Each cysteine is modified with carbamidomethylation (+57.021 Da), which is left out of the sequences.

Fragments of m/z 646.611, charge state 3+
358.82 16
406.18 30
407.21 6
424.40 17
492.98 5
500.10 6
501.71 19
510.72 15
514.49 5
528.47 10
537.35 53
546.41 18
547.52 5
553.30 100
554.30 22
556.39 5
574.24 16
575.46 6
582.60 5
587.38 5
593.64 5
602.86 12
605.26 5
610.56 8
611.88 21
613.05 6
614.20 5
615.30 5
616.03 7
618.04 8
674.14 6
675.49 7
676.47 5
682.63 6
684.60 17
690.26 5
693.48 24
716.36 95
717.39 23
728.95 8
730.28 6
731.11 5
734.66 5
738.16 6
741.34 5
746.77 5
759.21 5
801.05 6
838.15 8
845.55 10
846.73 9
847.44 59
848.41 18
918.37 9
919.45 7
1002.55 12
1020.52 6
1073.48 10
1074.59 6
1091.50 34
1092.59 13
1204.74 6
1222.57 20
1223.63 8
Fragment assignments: 358.82 y(5) 2+, 406.18 y(3), 407.21 y(3) 13C, 424.40 y(6) 2+, 510.72 b(9) 2+ or y(8) 2+, 537.35 b(10)-H2O 2+, 546.41 b(10) 2+, 553.30 y(4), 554.30 y(4) 13C, 556.39 b(5)-H2O, 574.24 b(5), 602.86 b(11)-H2O 2+, 611.88 b(11) 2+, 675.49 b(6), 684.60 b(12)-H2O 2+, 693.48 b(12) 2+, 716.36 y(5), 717.39 y(5) 13C, 746.77 y(12) 2+, 838.15 y(14)-H2O 2+ or b(14)-H2O 2+, 847.44 y(6), 848.41 y(6) 13C, 918.37 y(7), 1002.55 b(9)-H2O or y(8)-NH3, 1020.52 b(9), 1073.48 b(10)-H2O, 1074.59 b(10)-H2O 13C, 1091.50 b(10), 1092.59 b(10) 13C, 1222.57 b(11), 1223.63 b(11) 13C
Match: MNSLQTEDTAMYFCAR
Conf.: 99%
Modifications: only the fixed ones | Molecular formula: C80H124N22O28S3

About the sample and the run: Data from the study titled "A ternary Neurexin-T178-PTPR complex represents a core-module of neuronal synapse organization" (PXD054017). The study's record names Mus musculus and Rattus norvegicus. Sample details: material: brain membrane fraction; treatment: affinity purification with anti-NLGN3; method: Orbitrap Elite, CID top10. Proteins were subjected to digestion with trypsin. Frag. method: CID. MS2 resolution: low (0.5 m/z tolerance).